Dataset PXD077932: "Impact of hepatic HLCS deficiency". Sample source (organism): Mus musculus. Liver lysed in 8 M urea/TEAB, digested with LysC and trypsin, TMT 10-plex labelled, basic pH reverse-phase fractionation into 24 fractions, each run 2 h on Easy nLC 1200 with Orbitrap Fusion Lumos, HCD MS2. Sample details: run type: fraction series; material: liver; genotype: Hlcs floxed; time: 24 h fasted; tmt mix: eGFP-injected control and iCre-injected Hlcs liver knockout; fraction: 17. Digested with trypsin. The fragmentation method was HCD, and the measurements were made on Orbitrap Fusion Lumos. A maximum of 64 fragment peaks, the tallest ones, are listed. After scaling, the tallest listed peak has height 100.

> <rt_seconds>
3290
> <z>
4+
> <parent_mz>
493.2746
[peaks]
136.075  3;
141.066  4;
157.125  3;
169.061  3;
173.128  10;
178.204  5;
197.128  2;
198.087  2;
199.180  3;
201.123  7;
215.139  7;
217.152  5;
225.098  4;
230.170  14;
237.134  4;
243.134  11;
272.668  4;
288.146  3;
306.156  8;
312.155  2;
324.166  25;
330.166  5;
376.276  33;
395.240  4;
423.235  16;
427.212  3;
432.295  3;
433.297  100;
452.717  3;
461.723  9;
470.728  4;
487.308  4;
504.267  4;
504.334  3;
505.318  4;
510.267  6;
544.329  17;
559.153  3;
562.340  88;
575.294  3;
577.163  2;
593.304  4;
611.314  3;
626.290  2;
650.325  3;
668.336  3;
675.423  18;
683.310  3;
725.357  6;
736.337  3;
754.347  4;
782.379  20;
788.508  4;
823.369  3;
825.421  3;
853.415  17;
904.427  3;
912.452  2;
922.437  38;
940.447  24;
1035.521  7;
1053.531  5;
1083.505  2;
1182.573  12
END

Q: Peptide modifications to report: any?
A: Reportable modification: yes; a TMT 6/10/11-plex tag on K18.

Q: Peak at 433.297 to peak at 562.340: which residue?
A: The gap equals 129.043 and corresponds to glutamate (E), which has a residue mass of 129.043.

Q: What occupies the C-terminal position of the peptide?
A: The residue is lysine (K).

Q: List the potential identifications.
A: VSHVSTGGGASLELLEGK(+229.16) (confidence 0.99)

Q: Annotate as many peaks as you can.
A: y2+ = 433.297, y3+ = 562.340, b11-H2O+ = 922.437, y1+ = 376.276, b3+ = 324.166, b11+ = 940.447, b9+ = 782.379, y4+ = 675.423, b10+ = 853.415, y3-H2O+ = 544.329, b4+ = 423.235, whole tag = 230.170, b13+ = 1182.573, internal LE = 243.134, internal SL-CO = 173.128, b11-H2O++ = 461.723, internal SL = 201.123, internal LE-CO = 215.139, b12-H2O+ = 1035.521, b8+ = 725.357, b5+ = 510.267, internal SLE = 330.166, y2++ = 217.152, b12+ = 1053.531, y5+ = 788.508, b6-H2O+ = 593.304, internal SH = 225.098, a4+ = 395.240, y3-H2O++ = 272.668, internal HV = 237.134, b11++ = 470.728, b6+ = 611.314, a10+ = 825.421, b10++ = 427.212, b7+ = 668.336, b7-H2O+ = 650.325, internal SLE-H2O = 312.155, a11+ = 912.452

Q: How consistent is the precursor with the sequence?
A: The deviation from the calculated m/z of 493.2744 is +0.5 ppm.